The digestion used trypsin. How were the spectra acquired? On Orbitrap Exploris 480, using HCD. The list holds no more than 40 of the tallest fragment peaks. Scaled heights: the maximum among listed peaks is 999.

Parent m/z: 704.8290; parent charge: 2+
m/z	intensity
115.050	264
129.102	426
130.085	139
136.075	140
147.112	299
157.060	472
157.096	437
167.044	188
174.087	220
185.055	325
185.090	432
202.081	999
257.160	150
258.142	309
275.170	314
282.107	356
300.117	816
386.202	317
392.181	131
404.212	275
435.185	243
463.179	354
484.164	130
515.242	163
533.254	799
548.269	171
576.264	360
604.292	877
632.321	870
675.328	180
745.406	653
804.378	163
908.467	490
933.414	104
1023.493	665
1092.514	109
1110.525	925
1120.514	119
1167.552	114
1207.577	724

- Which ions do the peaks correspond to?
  [(147.112, "y1"), (275.170, "y2"), (404.212, "y3"), (533.254, "y4"), (632.321, "y5"), (745.406, "y6"), (908.467, "y7"), (1023.493, "y8"), (1110.525, "y9"), (1207.577, "y10"), (604.292, "y10²⁺"), (202.081, "b2"), (129.102, "y1-H2O"), (130.085, "y1-NH3"), (257.160, "y2-H2O"), (258.142, "y2-NH3"), (386.202, "y3-H2O"), (515.242, "y4-H2O"), (1092.514, "y9-H2O"), (185.055, "b2-NH3"), (282.107, "b3-NH3"), (484.164, "b5-NH3"), (174.087, "a2"), (157.096, "int PS-CO"), (185.090, "int PS"), (300.117, "int PSD"), (392.181, "int DYL"), (463.179, "int PSDY"), (576.264, "int PSDYL"), (675.328, "int PSDYLV"), (136.075, "imm Y")]

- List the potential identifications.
  SNPSDYLVEEQK - high, 99%

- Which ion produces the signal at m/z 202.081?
  m/z 202.081 is identified as b2, representing the first 2 residues (SN), charge 1+.